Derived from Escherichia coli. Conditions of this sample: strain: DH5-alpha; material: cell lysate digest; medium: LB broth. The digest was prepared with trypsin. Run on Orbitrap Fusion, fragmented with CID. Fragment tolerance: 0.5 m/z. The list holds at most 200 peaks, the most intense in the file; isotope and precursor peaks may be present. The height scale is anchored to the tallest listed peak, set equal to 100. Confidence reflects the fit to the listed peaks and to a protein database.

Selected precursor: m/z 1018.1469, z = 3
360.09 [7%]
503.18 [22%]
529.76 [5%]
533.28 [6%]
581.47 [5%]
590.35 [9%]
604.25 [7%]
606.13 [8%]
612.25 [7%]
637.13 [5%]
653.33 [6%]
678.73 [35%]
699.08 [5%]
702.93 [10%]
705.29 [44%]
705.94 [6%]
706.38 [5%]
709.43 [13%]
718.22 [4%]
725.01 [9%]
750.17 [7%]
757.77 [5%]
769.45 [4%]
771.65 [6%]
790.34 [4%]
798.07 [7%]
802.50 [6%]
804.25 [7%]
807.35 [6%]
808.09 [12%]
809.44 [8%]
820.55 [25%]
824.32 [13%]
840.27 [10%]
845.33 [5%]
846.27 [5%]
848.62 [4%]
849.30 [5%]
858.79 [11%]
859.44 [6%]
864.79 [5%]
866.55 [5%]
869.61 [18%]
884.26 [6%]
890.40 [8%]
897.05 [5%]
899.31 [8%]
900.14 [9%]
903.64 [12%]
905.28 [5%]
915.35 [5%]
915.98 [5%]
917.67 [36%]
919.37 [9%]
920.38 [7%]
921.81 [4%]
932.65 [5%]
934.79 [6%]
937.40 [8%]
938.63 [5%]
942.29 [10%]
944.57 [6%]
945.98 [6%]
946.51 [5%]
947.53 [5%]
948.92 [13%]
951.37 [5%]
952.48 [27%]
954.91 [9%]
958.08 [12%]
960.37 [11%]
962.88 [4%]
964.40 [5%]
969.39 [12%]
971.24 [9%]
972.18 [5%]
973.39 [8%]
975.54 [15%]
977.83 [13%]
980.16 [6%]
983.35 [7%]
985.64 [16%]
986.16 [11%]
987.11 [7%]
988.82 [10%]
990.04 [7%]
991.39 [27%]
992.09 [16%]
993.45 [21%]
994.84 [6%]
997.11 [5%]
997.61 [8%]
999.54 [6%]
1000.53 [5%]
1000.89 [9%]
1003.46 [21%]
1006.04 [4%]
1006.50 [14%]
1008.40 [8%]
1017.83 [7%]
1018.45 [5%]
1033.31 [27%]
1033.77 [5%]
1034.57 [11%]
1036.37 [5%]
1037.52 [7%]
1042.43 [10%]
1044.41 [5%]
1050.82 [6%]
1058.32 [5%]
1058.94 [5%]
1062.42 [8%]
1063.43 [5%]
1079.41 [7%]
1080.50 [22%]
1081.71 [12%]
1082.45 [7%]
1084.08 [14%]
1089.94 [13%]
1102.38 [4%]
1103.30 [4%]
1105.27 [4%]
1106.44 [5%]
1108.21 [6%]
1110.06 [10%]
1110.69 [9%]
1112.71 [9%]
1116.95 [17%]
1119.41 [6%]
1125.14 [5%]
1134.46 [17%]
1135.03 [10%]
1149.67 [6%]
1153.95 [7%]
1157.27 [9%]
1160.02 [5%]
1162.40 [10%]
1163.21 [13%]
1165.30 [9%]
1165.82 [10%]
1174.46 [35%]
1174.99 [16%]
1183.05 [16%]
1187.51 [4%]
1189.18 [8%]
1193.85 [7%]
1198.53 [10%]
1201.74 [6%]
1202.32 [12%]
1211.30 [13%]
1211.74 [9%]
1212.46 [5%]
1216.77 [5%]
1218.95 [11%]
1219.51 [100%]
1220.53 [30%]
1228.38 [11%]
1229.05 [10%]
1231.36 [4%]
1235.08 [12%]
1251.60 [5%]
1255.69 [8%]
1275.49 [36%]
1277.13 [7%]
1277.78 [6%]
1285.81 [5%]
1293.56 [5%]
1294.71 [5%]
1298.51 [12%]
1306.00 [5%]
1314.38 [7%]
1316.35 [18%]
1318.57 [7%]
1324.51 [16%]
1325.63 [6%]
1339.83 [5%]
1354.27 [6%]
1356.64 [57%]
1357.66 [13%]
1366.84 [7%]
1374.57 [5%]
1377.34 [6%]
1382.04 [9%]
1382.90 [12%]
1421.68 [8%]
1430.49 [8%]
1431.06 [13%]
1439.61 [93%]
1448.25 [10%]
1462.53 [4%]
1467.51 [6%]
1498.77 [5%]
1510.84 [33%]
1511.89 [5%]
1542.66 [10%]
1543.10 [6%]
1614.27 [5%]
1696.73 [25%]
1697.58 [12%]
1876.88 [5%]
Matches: {"(+229.16)-GTDSFSQQMLDAWHGENVDTSLTQR": "99%"}
Theoretical neutral mass: 3051.4195 Da
Error: -0.2 ppm
Explained intensity: 34%
Bonds covered: 13 of 24
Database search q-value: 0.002
Observed mass: 3051.419 Da
Fragment ions:
| m/z | ion |
|---|---|
| 604.25 | y5 |
| 705.29 | y6 |
| 919.37 | y8 |
| 1162.40 | y10 |
| 1219.51 | y11 |
| 1356.64 | y12 |
| 678.73 | y12²⁺ |
| 1542.66 | y13 |
| 1275.49 | y22²⁺ |
| 503.18 | b3 |
| 590.35 | b4 |
| 824.32 | b6 |
| 952.48 | b7 |
| 1080.50 | b8 |
| 1510.84 | b12 |
| 1696.73 | b13 |
| 917.67 | b14²⁺ |
| 1116.95 | b18²⁺ |
| 1174.46 | b19²⁺ |
| 1062.42 | b8-H2O |
| 1421.68 | b11-H2O |
| 1439.61 | b11 or b24²⁺ |
| 1220.53 | y11 iso1 |
| 1357.66 | y12 iso1 |
| 1511.89 | b12 iso1 |
| 1697.58 | b13 iso1 |